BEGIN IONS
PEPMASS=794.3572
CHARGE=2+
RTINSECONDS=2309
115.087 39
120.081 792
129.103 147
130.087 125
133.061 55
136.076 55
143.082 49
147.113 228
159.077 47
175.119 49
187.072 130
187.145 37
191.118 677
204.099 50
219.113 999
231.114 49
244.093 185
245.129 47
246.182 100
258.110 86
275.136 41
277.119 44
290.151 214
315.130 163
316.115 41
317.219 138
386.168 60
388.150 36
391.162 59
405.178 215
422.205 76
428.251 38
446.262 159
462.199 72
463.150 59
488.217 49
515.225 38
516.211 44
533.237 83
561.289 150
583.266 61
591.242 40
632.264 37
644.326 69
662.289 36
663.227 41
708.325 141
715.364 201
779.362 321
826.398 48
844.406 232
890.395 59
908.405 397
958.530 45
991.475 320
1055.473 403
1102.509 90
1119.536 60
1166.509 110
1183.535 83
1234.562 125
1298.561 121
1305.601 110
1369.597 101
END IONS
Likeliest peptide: FAADQFEAM(ox)DEAVK
Est. probability: 0.99
Chemical formula: C69H102N16O25S | Precursor error: +4.8 ppm | Share of listed intensity explained: 91% | Backbone bonds with an ion: 12 of 13 | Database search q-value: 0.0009 | Residues the ladder does not order: F1-A2
Marked peaks:
115.087 → internal AA-CO
120.081 → Imm-F
129.103 → y1-H2O
130.087 → y1-NH3
143.082 → internal AA
147.113 → y1
159.077 → internal AD-CO
187.072 → internal AD
191.118 → a2
219.113 → b2
244.093 → internal DQ
246.182 → y2
258.110 → internal AAD
277.119 → internal FE
290.151 → b3
315.130 → internal ADQ
316.115 → internal DEA
317.219 → y3
386.168 → internal AADQ
391.162 → internal DQF
405.178 → b4
428.251 → y4-H2O
446.262 → y4
462.199 → internal ADQF
463.150 → internal EAM(ox)D
515.225 → b5-H2O
516.211 → b5-NH3
533.237 → b5
561.289 → y5
583.266 → y10-H2O++
644.326 → y6-CH4SO
662.289 → b6-H2O
708.325 → y6
715.364 → y7-CH4SO
779.362 → y7
844.406 → y8-CH4SO
890.395 → y8-H2O
908.405 → y8
991.475 → y9-CH4SO
1055.473 → y9
1119.536 → y10-CH4SO
1166.509 → y10-NH3
1183.535 → y10
1234.562 → y11-CH4SO
1298.561 → y11
1305.601 → y12-CH4SO
1369.597 → y12

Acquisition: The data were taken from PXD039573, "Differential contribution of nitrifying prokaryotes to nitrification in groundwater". Sample details: material: groundwater filter biomass (0.2 µm); setting: karstic carbonate rock aquifer groundwater; extract: phenol-chloroform protein extract, in-gel tryptic digest. The proteins were cleaved with trypsin. Tandem mass spectra were obtained on Q Exactive HF by means of HCD fragmentation.